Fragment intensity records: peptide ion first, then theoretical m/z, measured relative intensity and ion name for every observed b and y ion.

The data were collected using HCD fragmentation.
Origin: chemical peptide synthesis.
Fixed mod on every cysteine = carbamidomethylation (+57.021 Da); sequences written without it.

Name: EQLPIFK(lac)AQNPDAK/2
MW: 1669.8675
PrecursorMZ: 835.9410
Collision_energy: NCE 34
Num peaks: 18
147.113 10 y1
218.150 30 y2
258.108 100 b2
333.177 4 y3
371.193 15 b3
372.188 3 y7(2+)
430.230 50 y4
544.273 27 y5
545.780 8 y9(2+)
650.848 23 y11(2+)
672.331 19 y6
707.390 3 y12(2+)
743.368 62 y7
943.484 40 y8
1090.553 72 y9
1203.637 17 y10
1300.690 92 y11
1413.774 10 y12

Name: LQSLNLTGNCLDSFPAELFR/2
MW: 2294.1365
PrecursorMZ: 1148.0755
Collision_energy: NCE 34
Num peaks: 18
175.119 70 y1
242.150 57 b2
322.187 14 y2
329.182 36 b3
435.271 26 y3
556.309 6 b5
564.314 9 y4
732.404 100 y6
879.472 26 y7
966.504 80 y8
1081.531 33 y9
1194.615 30 y10
1354.646 23 y11
1468.689 21 y12
1525.710 58 y13
1626.758 57 y14
1739.842 14 y15
1853.885 9 y16

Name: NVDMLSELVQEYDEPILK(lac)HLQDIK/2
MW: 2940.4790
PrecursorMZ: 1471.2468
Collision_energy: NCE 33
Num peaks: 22
147.113 8 y1
214.119 40 b2
260.197 21 y2
329.146 100 b3
375.224 9 y3
460.186 47 b4
503.282 13 y4
573.270 31 b5
616.366 20 y5
660.302 12 b6
753.425 63 y6
789.345 21 b7
902.429 21 b8
953.541 30 y7
1001.497 11 b9
1066.625 19 y8
1258.598 6 b11
1276.762 32 y10
1405.805 14 y11
1520.832 11 y12
1683.895 15 y13
1812.938 8 y14

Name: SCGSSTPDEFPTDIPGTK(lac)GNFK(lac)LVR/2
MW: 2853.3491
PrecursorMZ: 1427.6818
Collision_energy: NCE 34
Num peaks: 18
175.119 6 y1
274.187 3 y2
305.091 5 b3
387.271 4 y3
587.388 2 y4
734.456 3 y5
848.499 2 y6
905.520 8 y7
1105.636 8 y8
1138.084 2 y19(2+)
1206.684 3 y9
1263.706 5 y10
1360.758 100 y11
1384.166 2 y24(2+)
1473.842 18 y12
1588.869 5 y13
1786.970 32 y15
1934.038 6 y16

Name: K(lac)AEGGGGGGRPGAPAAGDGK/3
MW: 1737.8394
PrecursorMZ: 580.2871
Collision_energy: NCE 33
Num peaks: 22
147.113 9 y1
204.134 46 y2
272.160 39 b2
319.161 9 y3
376.183 14 y4
401.203 30 b3
447.220 12 y5
458.225 2 b4
518.257 1 y6
527.275 2 y12(2+)
555.786 4 y13(2+)
562.776 2 b13(2+)
584.297 4 y14(2+)
612.808 12 y15(2+)
615.310 20 y7
641.318 21 y16(2+)
669.829 71 y17(2+)
686.347 2 y8
734.350 100 y18(2+)
769.869 54 y19(2+)
840.421 11 y10
1338.651 3 y17

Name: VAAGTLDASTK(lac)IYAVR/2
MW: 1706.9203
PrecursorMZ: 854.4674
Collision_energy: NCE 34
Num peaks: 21
171.113 34 b2
175.119 35 y1
242.150 11 b3
274.187 6 y2
299.171 5 b4
345.224 17 y3
400.219 4 b5
508.288 29 y4
513.303 1 b6
621.372 17 y5
628.330 3 b7
699.367 2 b8
821.488 16 y6
922.536 25 y7
1009.568 63 y8
1080.605 63 y9
1195.632 100 y10
1308.716 48 y11
1409.763 13 y12
1466.785 18 y13
1537.822 10 y14

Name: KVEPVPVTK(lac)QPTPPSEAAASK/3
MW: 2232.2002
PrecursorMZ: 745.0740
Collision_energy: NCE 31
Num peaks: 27
147.113 35 y1
228.171 2 b2
234.145 15 y2
305.182 14 y3
357.213 7 b3
375.231 2 b7(2+)
376.219 4 y4
380.695 5 y8(2+)
429.222 75 y9(2+)
447.256 8 y5
525.813 2 b9(2+)
528.272 17 y11(2+)
553.334 50 b5
589.843 10 b10(2+)
592.301 2 y12(2+)
663.331 6 y7
737.419 2 b13(2+)
749.456 13 b7
792.417 6 y15(2+)
850.503 18 b8
857.436 100 y9
929.501 1 b17(2+)
958.484 7 y10
1050.619 6 b9
1055.537 82 y11
1178.678 12 b10
1183.595 1 y12

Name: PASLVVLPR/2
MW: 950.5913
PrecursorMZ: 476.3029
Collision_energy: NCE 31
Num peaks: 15
169.097 71 b2
175.119 24 y1
256.129 38 b3
272.172 16 y2
348.742 2 y6(2+)
369.213 22 b4
385.256 18 y3
392.258 1 y7(2+)
484.324 48 y4
567.350 3 b6
583.393 62 y5
680.434 1 b7
696.477 19 y6
783.509 100 y7
854.546 50 y8

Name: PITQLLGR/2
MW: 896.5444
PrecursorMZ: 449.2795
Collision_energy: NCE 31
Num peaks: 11
175.119 31 y1
211.144 26 b2
232.140 10 y2
312.192 10 b3
344.211 2 y6(2+)
345.224 8 y3
458.309 13 y4
553.334 1 b5
586.367 31 y5
687.415 100 y6
800.499 27 y7

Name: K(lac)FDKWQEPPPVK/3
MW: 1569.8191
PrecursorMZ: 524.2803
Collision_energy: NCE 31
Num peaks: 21
147.113 41 y1
220.647 1 y4(2+)
269.173 9 y5(2+)
296.160 6 b4(2+)
343.234 22 y3
348.192 3 b2
389.200 19 b5(2+)
440.287 57 y4
453.229 19 b6(2+)
463.219 13 b3
490.764 1 y8(2+)
517.751 3 b7(2+)
537.340 100 y5
554.811 1 y9(2+)
591.314 39 b4
666.382 16 y6
777.393 46 b5
794.441 11 y7
905.452 11 b6
1034.494 5 b7
1131.547 1 b8

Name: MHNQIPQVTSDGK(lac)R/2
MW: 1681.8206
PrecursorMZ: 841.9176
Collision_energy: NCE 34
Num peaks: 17
175.119 7 y1
269.107 37 b2
375.235 2 y2
383.150 13 b3
432.257 24 y3
511.208 29 b4
530.275 2 y9(2+)
624.292 15 b5
634.315 3 y5
735.363 4 y6
776.397 2 y13(2+)
834.432 3 y7
962.490 2 y8
1059.543 100 y9
1172.627 10 y10
1300.686 5 y11
1414.729 16 y12

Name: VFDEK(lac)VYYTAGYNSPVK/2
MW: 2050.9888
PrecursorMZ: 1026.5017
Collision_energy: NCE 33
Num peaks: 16
147.113 19 y1
247.144 21 b2
343.234 38 y3
362.171 29 b3
430.266 25 y4
491.214 12 b4
544.309 18 y5
691.330 19 b5
707.372 7 y6
764.394 39 y7
835.431 27 y8
936.479 53 y9
1099.542 48 y10
1262.605 100 y11
1361.674 45 y12
1561.790 12 y13

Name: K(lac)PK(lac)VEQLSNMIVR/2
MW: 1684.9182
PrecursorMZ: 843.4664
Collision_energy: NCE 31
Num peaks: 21
175.119 100 y1
274.187 14 y2
298.176 38 b2
387.271 9 y3
416.739 3 y7(2+)
498.292 55 b3
518.312 7 y4
597.361 13 b4
632.355 9 y5
719.387 36 y6
726.403 7 b5
743.408 40 y12(2+)
756.411 3 b12(2+)
832.471 7 y7
960.530 22 y8
967.546 1 b7
1054.578 2 b8
1089.572 50 y9
1188.641 25 y10
1299.661 1 b10
1388.757 20 y11